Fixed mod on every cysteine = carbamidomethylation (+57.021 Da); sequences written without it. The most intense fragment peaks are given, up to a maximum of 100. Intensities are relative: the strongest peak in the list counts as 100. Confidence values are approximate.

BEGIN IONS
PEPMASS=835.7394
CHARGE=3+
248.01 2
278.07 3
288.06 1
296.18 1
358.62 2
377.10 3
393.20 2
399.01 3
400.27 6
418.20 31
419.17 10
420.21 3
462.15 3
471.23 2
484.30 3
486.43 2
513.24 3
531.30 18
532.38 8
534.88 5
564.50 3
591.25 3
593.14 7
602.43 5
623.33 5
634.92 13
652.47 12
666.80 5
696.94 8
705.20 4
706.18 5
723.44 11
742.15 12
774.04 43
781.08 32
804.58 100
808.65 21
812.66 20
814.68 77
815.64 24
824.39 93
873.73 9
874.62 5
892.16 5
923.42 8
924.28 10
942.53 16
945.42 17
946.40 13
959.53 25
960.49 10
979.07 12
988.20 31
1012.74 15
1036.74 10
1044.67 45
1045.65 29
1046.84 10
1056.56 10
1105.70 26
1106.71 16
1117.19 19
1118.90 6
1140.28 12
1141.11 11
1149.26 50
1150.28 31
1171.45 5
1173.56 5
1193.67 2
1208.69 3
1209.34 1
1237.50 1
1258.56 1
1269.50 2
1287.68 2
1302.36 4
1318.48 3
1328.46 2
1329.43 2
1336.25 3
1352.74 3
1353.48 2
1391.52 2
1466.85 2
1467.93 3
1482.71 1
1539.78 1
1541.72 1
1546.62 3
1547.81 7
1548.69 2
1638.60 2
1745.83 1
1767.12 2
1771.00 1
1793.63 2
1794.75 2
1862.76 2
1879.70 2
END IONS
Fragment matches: b3-H2O at 278.07, b4-H2O at 377.10, y4-H2O at 400.27, y4 at 418.20, y4 13C at 419.17, y5-H2O at 513.24, y5 at 531.30, y5 13C at 532.38, b11^2+ at 602.43, b6 at 623.33, b12^2+ at 666.80, b19^3+ at 696.94, b13^2+ at 723.44, y14^2+ at 774.04, b14^2+ at 781.08, y16^2+ or b16^2+ at 873.73, b17^2+ at 923.42, y9 at 945.42, b9 at 959.53, b9 13C at 960.49, b18-H2O^2+ at 979.07, b18^2+ at 988.20, b19^2+ at 1044.67, b10 at 1056.56, y20^2+ at 1105.70, y21-H2O^2+ at 1140.28, y21^2+ at 1149.26, y11 at 1173.56, y22-H2O^2+ at 1208.69, y14 at 1546.62, y16 at 1745.83
Rank 1: AHSVNNHAKPM(+15.99)EIDGEVEIPSSK [almost certain, 99%]
Modifications: oxidation on M11; Molecular formula: C105H169N31O38S; Monoisotopic mass: 2504.1966 Da; Precursor error: -0.1 ppm; Intensity explained: 40%; Bond coverage: 13 of 22; From protein: F-box-like/WD repeat-containing protein TBL1X (TBL1X, O60907); Protein positions: 202-224; Neutral mass: 2504.196 Da; Residues whose order the peaks leave open: A1-H2, V4-N6, A8-K9, G15-V17, P20-K23

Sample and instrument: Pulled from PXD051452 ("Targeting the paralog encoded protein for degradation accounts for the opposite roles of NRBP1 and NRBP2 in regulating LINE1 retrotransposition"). The biological material was derived from Homo sapiens. CHAPS lysis, anti-NRBP1/2 or IgG immunoprecipitation on Protein G Dynabeads, 4–12% Bis-Tris gel, in-gel trypsin digestion; nanoLC C18 on LTQ Orbitrap XL (TOP5) or Orbitrap Elite (TOP25), data-dependent acquisition. The sample: strain: MCF-7; material: cells; extract: immunoprecipitate, in-gel trypsin digest. Proteolysis: trypsin. Expect fragment mass errors of up to 0.5 m/z.